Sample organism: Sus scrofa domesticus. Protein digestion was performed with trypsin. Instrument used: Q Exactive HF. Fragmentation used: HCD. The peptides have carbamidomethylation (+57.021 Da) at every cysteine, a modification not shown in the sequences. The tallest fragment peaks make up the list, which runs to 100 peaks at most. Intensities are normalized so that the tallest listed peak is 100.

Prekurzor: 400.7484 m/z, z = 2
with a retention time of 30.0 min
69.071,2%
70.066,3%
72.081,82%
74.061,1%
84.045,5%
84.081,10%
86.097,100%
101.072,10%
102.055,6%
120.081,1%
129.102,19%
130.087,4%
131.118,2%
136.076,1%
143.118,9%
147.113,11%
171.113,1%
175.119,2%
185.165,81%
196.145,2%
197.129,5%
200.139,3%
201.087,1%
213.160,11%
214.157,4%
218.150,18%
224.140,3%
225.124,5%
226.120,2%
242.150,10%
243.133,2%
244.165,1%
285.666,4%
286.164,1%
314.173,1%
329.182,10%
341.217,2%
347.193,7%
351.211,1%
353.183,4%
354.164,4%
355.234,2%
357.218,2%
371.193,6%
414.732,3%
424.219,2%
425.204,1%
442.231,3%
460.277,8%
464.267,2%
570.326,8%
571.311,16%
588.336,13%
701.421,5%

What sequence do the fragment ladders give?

The precursor, m/z 400.7484 with charge state 2+, has neutral mass 799.482 Da.

The y series is read from the C-terminus and starts from water plus a proton (19.018):
y1 147.113: +128.095 = K
y2 218.150: +71.037 = A
y3 347.193: +129.043 = E
y4 460.277: +113.084 = L/I
y5 588.336: +128.059 = Q
y6 701.421: +113.085 = L/I
Step from the last y ion to MH+: 99.07 = V

We read the b series from the N-terminus, starting from a proton (1.007):
b2 213.160: +212.153 = a gap that could be L/I + V
b3 341.217: +128.057 = Q

The assignment is VIQLEAK, and calculation gives its mass as 799.480 Da. Telling L from I takes more than these masses.

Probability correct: 99%
Peak identities: immonium V at 72.08, immonium E-H2O at 84.05, immonium K-NH3 at 84.08, immonium L/I at 86.10, immonium Q at 101.07, immonium E at 102.06, y_1-H2O at 129.10, y_1-NH3 at 130.09, y_1 at 147.11, a_2 at 185.17, y_2-H2O at 200.14, int(EA) at 201.09, b_2 at 213.16, int(IQ-CO) at 214.16, y_2 at 218.15, int(LE-H2O) at 225.12, int(IQ) at 242.15, int(LE) at 243.13, y_5-H2O²⁺ at 285.67, int(LEA) at 314.17, y_3-H2O at 329.18, b_3 at 341.22, y_3 at 347.19, y_6²⁺ at 351.21, int(QLE-H2O) at 353.18, int(IQL) at 355.23, int(QLE) at 371.19, int(QLEA) at 442.23, y_4 at 460.28, y_5-H2O at 570.33, y_5-NH3 at 571.31, y_5 at 588.34, y_6 at 701.42